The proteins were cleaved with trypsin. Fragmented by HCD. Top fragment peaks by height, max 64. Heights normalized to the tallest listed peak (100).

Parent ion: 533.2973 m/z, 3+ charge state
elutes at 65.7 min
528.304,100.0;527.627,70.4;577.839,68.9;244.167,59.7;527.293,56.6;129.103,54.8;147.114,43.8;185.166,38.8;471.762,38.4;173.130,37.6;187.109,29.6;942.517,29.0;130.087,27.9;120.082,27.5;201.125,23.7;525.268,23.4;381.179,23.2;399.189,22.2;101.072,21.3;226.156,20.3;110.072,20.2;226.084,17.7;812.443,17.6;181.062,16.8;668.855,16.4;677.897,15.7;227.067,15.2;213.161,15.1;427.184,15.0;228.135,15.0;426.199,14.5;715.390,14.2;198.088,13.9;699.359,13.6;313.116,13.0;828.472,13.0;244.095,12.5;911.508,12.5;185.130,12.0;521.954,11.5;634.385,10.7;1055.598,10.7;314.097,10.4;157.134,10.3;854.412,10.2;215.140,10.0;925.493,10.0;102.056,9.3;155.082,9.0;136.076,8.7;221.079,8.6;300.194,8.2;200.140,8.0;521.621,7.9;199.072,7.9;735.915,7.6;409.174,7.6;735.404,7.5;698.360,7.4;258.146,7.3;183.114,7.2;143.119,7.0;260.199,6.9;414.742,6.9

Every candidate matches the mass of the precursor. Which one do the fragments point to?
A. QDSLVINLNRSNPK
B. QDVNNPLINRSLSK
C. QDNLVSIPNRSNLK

It's A: QDSLVINLNRSNPK.

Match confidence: 99%
Annotation:
101.072	a1+
129.103	y1-H2O+
130.087	y1-NH3+
147.114	y1+
173.130	internal SL-CO
183.114	internal SL-H2O
185.166	internal LV-CO
200.140	internal IN-CO
201.125	internal SL
213.161	internal LV
226.084	b2-H2O+
226.156	y2-H2O+
227.067	b2-NH3+
228.135	internal IN
244.095	b2+
244.167	y2+
300.194	internal SLV
313.116	b3-H2O+
314.097	b3-NH3+
414.742	y7++
426.199	b4-H2O+
427.184	b4-NH3+
471.762	y8++
525.268	b5-H2O+
527.293	precursor-H2O+++
527.627	precursor-H2O+++ isotope
528.304	y9++
577.839	y10++
634.385	y11++
668.855	b12-H2O++
677.897	y12++
698.360	y6-NH3+
715.390	y6+
735.404	y13++
828.472	y7+
925.493	y8-NH3+
942.517	y8+
1055.598	y9+